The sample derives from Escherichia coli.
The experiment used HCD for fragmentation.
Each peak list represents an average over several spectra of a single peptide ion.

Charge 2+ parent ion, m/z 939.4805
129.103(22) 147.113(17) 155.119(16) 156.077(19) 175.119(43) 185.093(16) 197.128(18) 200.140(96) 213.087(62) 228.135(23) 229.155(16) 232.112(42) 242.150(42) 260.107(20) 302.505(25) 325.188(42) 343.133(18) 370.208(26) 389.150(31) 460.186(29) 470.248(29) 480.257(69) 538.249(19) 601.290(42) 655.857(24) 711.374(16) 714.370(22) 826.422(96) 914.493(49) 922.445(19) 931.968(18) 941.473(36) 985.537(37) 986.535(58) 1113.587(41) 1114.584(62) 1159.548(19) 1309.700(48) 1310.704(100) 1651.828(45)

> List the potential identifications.
NIPDEPVQASLIMGTHR [0.99]

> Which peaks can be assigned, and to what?
175.119 y1; 470.248 y4; 601.290 y5; 714.370 y6; 914.493 y8; 985.537 y9; 1113.587 y10; 1309.700 y12; 228.135 b2; 325.188 b3; 711.374 y13-NH3²⁺; 200.140 a2; 538.249 int PDEPV

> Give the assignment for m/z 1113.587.
Peak at m/z 1113.587, assigned y10: the last 10 residues (QASLIMGTHR), charge 1+.

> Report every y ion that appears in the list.
y1, y4, y5, y6, y8, y9, y10 and y12.